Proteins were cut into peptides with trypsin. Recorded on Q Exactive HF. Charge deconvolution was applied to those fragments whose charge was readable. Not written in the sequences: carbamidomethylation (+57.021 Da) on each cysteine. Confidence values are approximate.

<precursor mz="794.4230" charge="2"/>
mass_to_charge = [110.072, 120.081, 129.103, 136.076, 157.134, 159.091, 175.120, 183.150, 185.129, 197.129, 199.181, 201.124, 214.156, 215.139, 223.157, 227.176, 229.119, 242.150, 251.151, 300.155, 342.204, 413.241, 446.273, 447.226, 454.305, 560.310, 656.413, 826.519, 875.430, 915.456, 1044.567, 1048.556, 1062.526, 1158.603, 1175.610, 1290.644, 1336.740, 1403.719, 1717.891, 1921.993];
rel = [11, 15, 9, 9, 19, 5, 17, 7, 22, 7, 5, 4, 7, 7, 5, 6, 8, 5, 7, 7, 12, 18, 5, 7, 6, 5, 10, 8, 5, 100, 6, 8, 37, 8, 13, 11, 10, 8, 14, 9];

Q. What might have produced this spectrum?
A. AILDLFPENESLAR - high, 99%

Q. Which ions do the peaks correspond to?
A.
175.120,y1 +R
446.273,y4 +SLA
915.456,y8
1062.526,y9 +F
1175.610,y10 +L
1290.644,y11 +D
1403.719,y12 +L
185.129,b2 +AI
413.241,b4 +LD
157.134,a2
199.181,internal IL-CO
201.124,internal SL
227.176,internal IL
229.119,internal LD
342.204,internal ILD
120.081,immonium F